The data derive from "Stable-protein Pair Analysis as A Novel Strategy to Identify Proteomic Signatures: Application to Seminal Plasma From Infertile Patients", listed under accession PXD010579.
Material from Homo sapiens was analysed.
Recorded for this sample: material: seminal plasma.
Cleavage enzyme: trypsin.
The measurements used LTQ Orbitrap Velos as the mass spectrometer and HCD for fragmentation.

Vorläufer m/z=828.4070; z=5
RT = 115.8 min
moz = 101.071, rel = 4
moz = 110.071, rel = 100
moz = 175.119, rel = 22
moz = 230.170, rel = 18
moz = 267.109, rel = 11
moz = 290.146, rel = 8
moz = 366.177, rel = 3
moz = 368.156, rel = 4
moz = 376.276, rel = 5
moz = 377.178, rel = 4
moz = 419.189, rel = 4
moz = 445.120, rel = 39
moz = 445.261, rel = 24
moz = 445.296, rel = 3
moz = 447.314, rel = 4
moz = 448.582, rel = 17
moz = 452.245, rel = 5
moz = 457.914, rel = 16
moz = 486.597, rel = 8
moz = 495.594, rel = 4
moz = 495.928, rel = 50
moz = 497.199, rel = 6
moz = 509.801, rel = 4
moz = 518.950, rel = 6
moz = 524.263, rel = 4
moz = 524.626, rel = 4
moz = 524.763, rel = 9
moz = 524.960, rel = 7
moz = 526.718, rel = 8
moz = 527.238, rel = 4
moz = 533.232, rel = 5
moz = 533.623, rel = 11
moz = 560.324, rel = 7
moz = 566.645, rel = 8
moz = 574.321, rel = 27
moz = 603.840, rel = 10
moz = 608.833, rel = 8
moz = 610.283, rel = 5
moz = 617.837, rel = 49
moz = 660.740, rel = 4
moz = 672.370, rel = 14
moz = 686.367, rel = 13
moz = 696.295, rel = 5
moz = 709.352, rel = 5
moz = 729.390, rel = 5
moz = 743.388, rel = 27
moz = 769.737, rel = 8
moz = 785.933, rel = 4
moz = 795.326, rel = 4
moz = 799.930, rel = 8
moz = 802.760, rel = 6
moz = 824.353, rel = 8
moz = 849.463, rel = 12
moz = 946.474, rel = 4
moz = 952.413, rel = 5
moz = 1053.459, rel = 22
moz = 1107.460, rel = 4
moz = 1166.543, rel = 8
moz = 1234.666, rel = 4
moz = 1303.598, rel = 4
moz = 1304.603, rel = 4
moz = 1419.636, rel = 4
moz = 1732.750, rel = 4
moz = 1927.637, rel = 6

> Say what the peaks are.
175.119 (y_1 +R); 290.146 (y_2 +D); 419.189 (y_3 +E); 533.232 (y_4 +N); 696.295 (y_5 +Y); 824.353 (y_6 +Q); 952.413 (y_7 +Q); 1053.459 (y_8 +T); 527.238 (y_8(2+)); 1166.543 (y_9 +L); 1303.598 (y_10 +H); 1732.750 (y_14); 509.801 (b_5(2+)); 574.321 (b_6(2+) +E); 1234.666 (b_7 +S); 617.837 (b_7(2+)); 686.367 (b_8(2+) +H); 457.914 (b_8(3+)); 743.388 (b_9(2+) +N); 495.928 (b_9(3+)); 799.930 (b_10(2+) +I); 533.623 (b_10(3+)); 849.463 (b_11(2+) +V); 566.645 (b_11(3+)); 769.737 (b_16(3+)); 802.760 (b_17(3+) +V); 608.833 (b_7-H2O(2+)); 267.109 (internal EH); 366.177 (internal HEV); 368.156 (internal TEH); 497.199 (internal TEHE); 101.071 (imm(Q)); 110.071 (imm(H)); 230.170 (intact tag); 1304.603 (y_10 isotope)

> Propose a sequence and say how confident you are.
- (+229.16)-K(+229.16)QESSESHNIVITEHEVAQDDHLTQQYNEDR (firm)

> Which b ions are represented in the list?
b5, b6, b7, b8, b9, b10, b11, b16 and b17.

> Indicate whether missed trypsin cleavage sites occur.
After K1; 1 in total.

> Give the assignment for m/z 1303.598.
You are looking at y_10 at m/z 1303.598, which corresponds to the last 10 residues (HLTQQYNEDR), charge 1+.

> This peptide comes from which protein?
Semenogelin-2 (SEMG2, Q02383), residues 547 to 577.